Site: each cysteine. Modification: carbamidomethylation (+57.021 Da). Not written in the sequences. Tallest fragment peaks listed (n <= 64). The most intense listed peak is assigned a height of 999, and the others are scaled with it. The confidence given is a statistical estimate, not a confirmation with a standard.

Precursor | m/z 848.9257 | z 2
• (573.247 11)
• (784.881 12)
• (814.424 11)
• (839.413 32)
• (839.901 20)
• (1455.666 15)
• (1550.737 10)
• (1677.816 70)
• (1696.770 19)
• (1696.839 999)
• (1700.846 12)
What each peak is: 573.25 (y4+) | 784.88 (y12++) | 814.42 (y6+) | 1455.67 (y11+) | 1550.74 (b12+) | 1696.84 (precursor+)
Rank 1: KLDTFYDKIHECK 90%
Modifications: only the fixed ones; Calculated mass: 1695.8290 Da; Error: +4.6 ppm; Cleavages seen: 5 of 12; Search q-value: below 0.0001; Source protein: Ribosome-associated translation inhibitor RaiA (D1631_17150, A0A3M7L9B3); Organism: Chryseobacterium nematophagum; Precursor neutral mass: 1695.837 Da; Stretches of unproven order: D3-D7, K8-I9, H10-C12

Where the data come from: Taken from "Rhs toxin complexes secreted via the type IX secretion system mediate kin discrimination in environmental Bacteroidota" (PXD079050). The sample was sourced from Chryseobacterium nematophagum. Sample conditions: material: culture supernatant (secreted proteins); genotype: wild type; time: overnight culture; extract: TCA precipitation. Digested with trypsin. Spectra from timsTOF HT.